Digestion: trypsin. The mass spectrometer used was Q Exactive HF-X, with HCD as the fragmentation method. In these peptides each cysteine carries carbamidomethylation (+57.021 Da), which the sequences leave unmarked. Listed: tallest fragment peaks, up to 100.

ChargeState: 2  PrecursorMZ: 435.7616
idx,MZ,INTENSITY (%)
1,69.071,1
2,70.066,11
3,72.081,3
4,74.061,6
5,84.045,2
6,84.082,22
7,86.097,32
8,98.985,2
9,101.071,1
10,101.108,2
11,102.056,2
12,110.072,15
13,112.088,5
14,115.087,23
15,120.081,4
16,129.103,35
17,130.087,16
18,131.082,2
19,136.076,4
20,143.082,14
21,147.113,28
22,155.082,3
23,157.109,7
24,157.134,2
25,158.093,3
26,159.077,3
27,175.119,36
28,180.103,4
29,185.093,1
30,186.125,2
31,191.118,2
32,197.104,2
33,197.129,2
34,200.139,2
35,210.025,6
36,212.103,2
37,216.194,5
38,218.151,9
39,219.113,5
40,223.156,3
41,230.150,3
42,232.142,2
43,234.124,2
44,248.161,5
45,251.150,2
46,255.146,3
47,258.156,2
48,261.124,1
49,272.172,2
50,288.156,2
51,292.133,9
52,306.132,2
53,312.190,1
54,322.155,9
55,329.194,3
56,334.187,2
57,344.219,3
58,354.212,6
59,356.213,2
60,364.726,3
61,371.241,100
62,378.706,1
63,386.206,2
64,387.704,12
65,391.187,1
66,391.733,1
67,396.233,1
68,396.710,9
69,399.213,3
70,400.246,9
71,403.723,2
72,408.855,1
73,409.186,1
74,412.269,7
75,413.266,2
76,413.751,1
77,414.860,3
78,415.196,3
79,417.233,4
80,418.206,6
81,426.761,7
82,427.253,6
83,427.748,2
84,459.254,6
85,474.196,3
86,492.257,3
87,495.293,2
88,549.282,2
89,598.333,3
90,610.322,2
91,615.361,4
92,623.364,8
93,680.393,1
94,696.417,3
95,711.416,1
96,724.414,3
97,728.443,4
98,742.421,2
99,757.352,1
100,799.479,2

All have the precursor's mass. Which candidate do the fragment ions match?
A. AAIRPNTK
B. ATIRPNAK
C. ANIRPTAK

A, i.e. AAIRPNTK.

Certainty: firm
Fragment matches:
imm P: 70.07
imm T: 74.06
imm K-NH3: 84.08
imm L/I: 86.10
imm K: 101.11
imm R-NH3: 112.09
a2: 115.09
y1-H2O: 129.10
y1-NH3: 130.09
b2: 143.08
y1: 147.11
y2-H2O: 230.15
y2: 248.16
b6^2+: 312.19
y6-NH3^2+: 356.21
y6^2+: 364.73
y7-NH3^2+: 391.73
y7^2+: 400.25
b4: 412.27
p-H2O^2+: 426.76
p-NH3^2+: 427.25
y4: 459.25
y5-NH3: 598.33
y5: 615.36
b6: 623.36
a7: 696.42
y6-NH3: 711.42
b7: 724.41
y6: 728.44
y7: 799.48